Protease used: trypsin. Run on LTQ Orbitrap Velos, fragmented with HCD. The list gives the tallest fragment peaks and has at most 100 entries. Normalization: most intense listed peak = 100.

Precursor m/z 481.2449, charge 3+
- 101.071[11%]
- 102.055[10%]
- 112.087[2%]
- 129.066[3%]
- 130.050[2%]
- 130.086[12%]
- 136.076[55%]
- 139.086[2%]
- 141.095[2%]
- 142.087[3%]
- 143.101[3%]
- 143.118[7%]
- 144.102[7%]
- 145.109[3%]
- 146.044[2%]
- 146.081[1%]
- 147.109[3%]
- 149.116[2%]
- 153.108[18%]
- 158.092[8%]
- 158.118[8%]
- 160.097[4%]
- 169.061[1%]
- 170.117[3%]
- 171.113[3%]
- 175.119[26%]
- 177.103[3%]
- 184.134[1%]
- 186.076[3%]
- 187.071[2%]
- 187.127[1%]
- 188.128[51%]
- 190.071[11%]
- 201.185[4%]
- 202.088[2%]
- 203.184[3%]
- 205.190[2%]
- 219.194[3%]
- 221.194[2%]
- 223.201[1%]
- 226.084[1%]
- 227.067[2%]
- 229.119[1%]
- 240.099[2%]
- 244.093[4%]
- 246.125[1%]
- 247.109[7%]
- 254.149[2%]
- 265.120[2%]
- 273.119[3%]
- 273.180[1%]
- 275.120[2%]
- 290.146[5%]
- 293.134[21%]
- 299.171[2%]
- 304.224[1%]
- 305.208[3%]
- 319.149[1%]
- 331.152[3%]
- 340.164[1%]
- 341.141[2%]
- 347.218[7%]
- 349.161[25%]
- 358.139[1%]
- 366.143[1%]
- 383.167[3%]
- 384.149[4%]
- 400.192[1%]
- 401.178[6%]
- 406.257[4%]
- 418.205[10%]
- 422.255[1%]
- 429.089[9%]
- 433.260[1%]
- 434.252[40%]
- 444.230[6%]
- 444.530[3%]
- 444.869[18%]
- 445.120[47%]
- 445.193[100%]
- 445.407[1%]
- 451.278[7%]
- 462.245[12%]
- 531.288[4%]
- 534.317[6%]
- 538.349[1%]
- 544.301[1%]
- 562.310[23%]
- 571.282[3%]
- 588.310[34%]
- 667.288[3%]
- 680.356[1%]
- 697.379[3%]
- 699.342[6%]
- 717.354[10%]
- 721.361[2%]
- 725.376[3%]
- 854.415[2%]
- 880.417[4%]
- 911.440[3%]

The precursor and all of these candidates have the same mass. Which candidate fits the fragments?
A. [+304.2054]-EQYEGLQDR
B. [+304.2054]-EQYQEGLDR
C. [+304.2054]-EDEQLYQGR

A
Matches (b and y ions) = 12 for A, 7 for B and 2 for C.

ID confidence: near certain
Peak assignments: imm Q (101.071), imm E (102.055), imm R-NH3 (112.087), imm Y (136.076), y1-NH3 (158.092), y1 (175.119), y2-NH3 (273.119), y2 (290.146), internal GLQ (299.171), intact tag (305.208), y3-H2O (400.192), y3-NH3 (401.178), a1 (406.257), y3 (418.205), b1 (434.252), y4 (531.288), a2 (534.317), b2-H2O (544.301), b2 (562.310), y5-NH3 (571.282), y5 (588.310), a3 (697.379), y6-H2O (699.342), y6 (717.354), p^2 (721.361), b3 (725.376), b4 (854.415), y7 (880.417), b5 (911.440)